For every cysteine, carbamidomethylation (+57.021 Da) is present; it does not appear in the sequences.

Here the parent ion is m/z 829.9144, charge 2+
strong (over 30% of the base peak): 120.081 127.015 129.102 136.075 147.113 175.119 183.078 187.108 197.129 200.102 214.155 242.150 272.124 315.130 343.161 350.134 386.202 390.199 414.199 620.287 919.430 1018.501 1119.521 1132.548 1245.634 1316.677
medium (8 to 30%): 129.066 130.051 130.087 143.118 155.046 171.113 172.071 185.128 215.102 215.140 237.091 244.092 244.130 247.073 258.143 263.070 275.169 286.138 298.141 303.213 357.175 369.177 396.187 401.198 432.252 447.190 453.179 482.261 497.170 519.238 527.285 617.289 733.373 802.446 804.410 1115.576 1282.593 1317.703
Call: GDVAALNVDALTEDQK
Reliability: 99%
Monoisotopic mass: 1657.8159 Da | Share of listed intensity explained: 60% | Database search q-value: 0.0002 | Protein match: Leucine--tRNA ligase (leuS, Q8XBN8) | Protein positions: 684-699
Ions assigned: 129.102: y1-H2O; 130.087: y1-NH3; 143.118: internal VA-CO; 147.113: y1; 155.046: b2-H2O; 171.113: internal VA; 185.128: internal AL; 187.108: internal DV-CO; 197.129: internal LT-H2O; 215.102: internal DV; 215.140: internal LT; 242.150: internal VAA; 244.092: internal DQ; 244.130: a3; 258.143: y2-NH3; 272.124: b3; 275.169: y2; 286.138: internal DVA; 343.161: b4; 357.175: internal DVAA; 386.202: a5; 390.199: y3; 396.187: b5-H2O; 414.199: b5; 519.238: y4; 527.285: b6; 620.287: y5; 733.373: y6; 804.410: y7; 919.430: y8; 1018.501: y9; 1132.548: y10; 1245.634: y11; 1316.677: y12

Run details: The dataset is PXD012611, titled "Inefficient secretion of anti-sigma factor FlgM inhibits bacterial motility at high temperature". The sample comes from Escherichia coli. The sample: run type: fraction series; material: cells; pool: peptides of all growth temperatures (37°C and 42°C); extract: high pH reversed-phase peptide fraction. Peptides were generated by digestion with trypsin. The instrument in this experiment was Q Exactive.